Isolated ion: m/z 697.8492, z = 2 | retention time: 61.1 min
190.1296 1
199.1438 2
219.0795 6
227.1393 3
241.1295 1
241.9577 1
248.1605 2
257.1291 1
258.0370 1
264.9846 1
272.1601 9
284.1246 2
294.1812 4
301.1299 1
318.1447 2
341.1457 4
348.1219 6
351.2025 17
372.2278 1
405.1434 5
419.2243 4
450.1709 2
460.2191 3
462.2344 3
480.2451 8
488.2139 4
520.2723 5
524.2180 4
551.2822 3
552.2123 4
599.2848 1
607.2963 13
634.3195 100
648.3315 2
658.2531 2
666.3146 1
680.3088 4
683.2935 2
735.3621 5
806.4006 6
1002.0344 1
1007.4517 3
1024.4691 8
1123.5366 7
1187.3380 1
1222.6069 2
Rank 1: TAVVW[+31.9898]ASQTGNTK 0.90
Formula: C59H95N17O22; Precursor mass error: +0.1 ppm; Matched intensity: 19%; Backbone bonds with an ion: 9 of 12; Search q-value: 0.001; Protein: Flavodoxin (fld, Q8KBP7); Species: Chlorobaculum tepidum; Measured neutral mass: 1393.684 Da; Order not shown by the fragments: T1-A2, G10-N11, T12-K13
Matched peaks:
248.1605,y2
272.1601,b3
419.2243,y4
520.2723,y5
648.3315,y6
735.3621,y7
806.4006,y8
1007.4517,y9-NH3
1024.4691,y9
1123.5366,y10
1222.6069,y11

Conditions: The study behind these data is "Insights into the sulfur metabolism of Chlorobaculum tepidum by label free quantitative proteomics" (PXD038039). The sample was sourced from Chlorobaculum tepidum TLS. Conditions of this sample: material: whole cell lysate; time: 40 hours post incubation. Proteins were digested with trypsin. For these spectra the fragmentation method was HCD.